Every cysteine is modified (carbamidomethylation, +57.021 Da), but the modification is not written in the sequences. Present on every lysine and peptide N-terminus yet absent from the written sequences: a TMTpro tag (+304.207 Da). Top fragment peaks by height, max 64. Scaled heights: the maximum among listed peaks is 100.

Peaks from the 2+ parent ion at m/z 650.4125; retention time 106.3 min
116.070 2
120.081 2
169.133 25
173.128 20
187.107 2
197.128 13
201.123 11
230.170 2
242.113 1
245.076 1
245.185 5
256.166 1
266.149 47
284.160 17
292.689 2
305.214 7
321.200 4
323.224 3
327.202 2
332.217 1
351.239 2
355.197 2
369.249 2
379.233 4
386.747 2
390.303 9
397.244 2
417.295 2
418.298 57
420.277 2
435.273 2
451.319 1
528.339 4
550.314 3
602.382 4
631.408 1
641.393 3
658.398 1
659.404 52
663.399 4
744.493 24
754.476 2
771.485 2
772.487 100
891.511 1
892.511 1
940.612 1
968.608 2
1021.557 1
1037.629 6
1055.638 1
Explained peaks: y2+ +LL at 245.185, y3+ +S at 332.217, y5+ +PV at 528.339, b1+ +L at 418.298, b3+ +PS at 602.382, b4+ +G at 659.404, b5+ +L at 772.487, b7+ +PV at 968.608, b8+ +S at 1055.638, b4-H2O+ at 641.393, b5-H2O+ at 754.476, b8-H2O+ at 1037.629, a1+ at 390.303, a4+ at 631.408, a5+ at 744.493, a7+ at 940.612, int(PV-CO) at 169.133, int(SL-CO) at 173.128, int(VS) at 187.107, int(PV) at 197.128, int(SL) at 201.123, int(PSG) at 242.113, int(PVS-H2O) at 266.149, int(PVS) at 284.160, int(PSGL) at 355.197, int(LPVS) at 397.244, tag ion at 305.214
ID: LPSGLPVSLL
Match probability: 99%
Next best: nothing close
Calculated mass: 1298.8134 Da
Precursor mass error: -2.3 ppm
Cleavages seen: 6 of 9
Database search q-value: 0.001
From protein: Lumican (LUM, P51884)
Taxon: Homo sapiens
Measured neutral mass: 1298.810 Da

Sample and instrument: Organism(s): Homo sapiens. Digestion enzyme: trypsin. Mass spectrometer: Orbitrap Exploris 480. Fragmentation method: HCD.